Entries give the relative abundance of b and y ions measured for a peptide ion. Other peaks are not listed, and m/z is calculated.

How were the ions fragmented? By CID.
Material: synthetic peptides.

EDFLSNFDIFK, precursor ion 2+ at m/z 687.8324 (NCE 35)
245.077[4] b2
294.181[19] y2
392.145[15] b3
392.205[15] y6(2+)
407.265[7] y3
435.721[1] y7(2+)
492.263[4] y8(2+)
505.229[9] b4
522.292[19] y4
565.798[10] y9(2+)
592.261[4] b5
623.311[1] y10(2+)
669.361[28] y5
706.304[1] b6
783.404[32] y6
853.373[8] b7
870.436[100] y7
968.400[2] b8
983.520[20] y8
1081.484[7] b9
1130.588[8] y9
1228.552[3] b10
1245.615[1] y10

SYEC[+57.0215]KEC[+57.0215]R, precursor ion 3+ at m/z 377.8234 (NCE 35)
175.119[12] y1
251.103[18] b2
296.647[2] y4(2+)
334.639[11] b5(2+)
335.150[11] y2
441.184[100] y6(2+)
464.192[6] y3
479.176[13] b7(2+)
522.716[18] y7(2+)
540.176[1] b4
592.287[1] y4
668.271[1] b5

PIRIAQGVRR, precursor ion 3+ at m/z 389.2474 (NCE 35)
166.114[2] y2(2+)
175.119[81] y1
184.126[11] b3(2+)
211.144[15] b2
215.648[3] y3(2+)
240.668[9] b4(2+)
331.220[24] y2
340.216[17] b6(2+)
367.245[26] b3
368.727[11] b7(2+)
418.261[3] b8(2+)
430.288[8] y3
478.299[31] y8(2+)
480.329[11] b4
487.310[45] y4
496.312[100] b9(2+)
534.841[22] y9(2+)
551.366[34] b5
615.369[3] y5
679.425[10] b6
686.406[2] y6
736.446[13] b7
799.490[2] y7
835.515[10] b8
991.616[1] b9

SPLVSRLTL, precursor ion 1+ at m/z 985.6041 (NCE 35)
298.176[15] b3
346.234[1] y3
397.245[23] b4
484.277[13] b5
502.335[8] y4
589.367[14] y5
640.378[100] b6
688.435[15] y6
753.462[27] b7
801.519[26] y7
854.509[65] b8
898.572[12] y8

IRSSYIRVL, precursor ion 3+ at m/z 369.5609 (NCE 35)
132.102[7] y1
179.116[1] b3(2+)
194.139[1] y3(2+)
222.632[4] b4(2+)
231.170[4] y2
250.681[25] y4(2+)
270.192[4] b2
304.164[55] b5(2+)
332.213[12] y5(2+)
360.706[26] b6(2+)
375.729[1] y6(2+)
387.271[88] y3
419.245[1] y7(2+)
438.756[14] b7(2+)
444.257[20] b4
488.290[42] b8(2+)
497.296[12] y8(2+)
500.355[100] y4
607.320[48] b5
663.419[5] y5
720.404[1] b6

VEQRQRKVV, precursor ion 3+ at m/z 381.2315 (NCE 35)
118.086[1] y1
173.128[1] y3(2+)
217.155[1] y2
229.118[9] b2
251.179[1] y4(2+)
257.143[1] b4(2+)
315.208[1] y5(2+)
345.250[1] y3
357.177[1] b3
393.259[1] y6(2+)
399.222[3] b6(2+)
457.288[72] y7(2+)
463.270[11] b7(2+)
501.351[1] y4
512.804[20] b8(2+)
513.278[25] b4
521.809[100] y8(2+)
629.409[1] y5
641.337[1] b5
797.438[1] b6

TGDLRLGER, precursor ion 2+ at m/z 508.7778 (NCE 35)
159.076[1] b2
175.119[5] y1
272.148[1] b5(2+)
274.103[2] b3
304.162[1] y2
315.688[1] y5(2+)
361.183[2] y3
372.230[100] y6(2+)
387.187[1] b4
429.743[3] y7(2+)
458.254[1] y8(2+)
474.267[5] y4
543.289[2] b5
630.368[1] y5
656.373[1] b6
713.394[1] b7
743.452[1] y6
842.437[9] b8
915.501[1] y8

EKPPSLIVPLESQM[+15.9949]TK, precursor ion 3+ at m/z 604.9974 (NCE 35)
198.102[1] y3(2+)
248.160[1] y2
258.145[1] b2
262.131[1] y4(2+)
270.145[1] b5(2+)
305.647[1] y5(2+)
326.687[1] b6(2+)
355.198[1] b3
370.168[1] y6(2+)
383.229[4] b7(2+)
395.196[3] y3
426.710[1] y7(2+)
432.763[39] b8(2+)
452.250[2] b4
475.237[100] y8(2+)
481.289[4] b9(2+)
523.254[4] y4
524.771[19] y9(2+)
537.832[7] b10(2+)
539.282[1] b5
581.313[2] y10(2+)
610.286[5] y5
645.869[7] b12(2+)
652.366[4] b6
681.371[10] y12(2+)
709.898[4] b13(2+)
739.329[8] y6
765.451[13] b7
778.424[9] y14(2+)
783.416[3] b14(2+)
833.940[5] b15(2+)
842.471[1] y15(2+)
852.413[3] y7
864.519[42] b8
949.466[64] y8
961.572[1] b9
1048.534[2] y9
1074.656[1] b10
1161.618[1] y10
1203.698[1] b11
1290.730[1] b12

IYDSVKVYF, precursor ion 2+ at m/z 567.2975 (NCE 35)
166.086[8] y1
277.155[30] b2
328.194[1] y5(2+)
329.150[16] y2
392.182[14] b3
403.226[1] b7(2+)
428.218[4] y3
429.224[1] y7(2+)
479.214[8] b4
484.758[11] b8(2+)
510.755[3] y8(2+)
556.313[17] y4
578.282[7] b5
655.381[9] y5
706.377[4] b6
742.413[19] y6
805.445[26] b7
857.440[100] y7
968.509[52] b8
1020.504[8] y8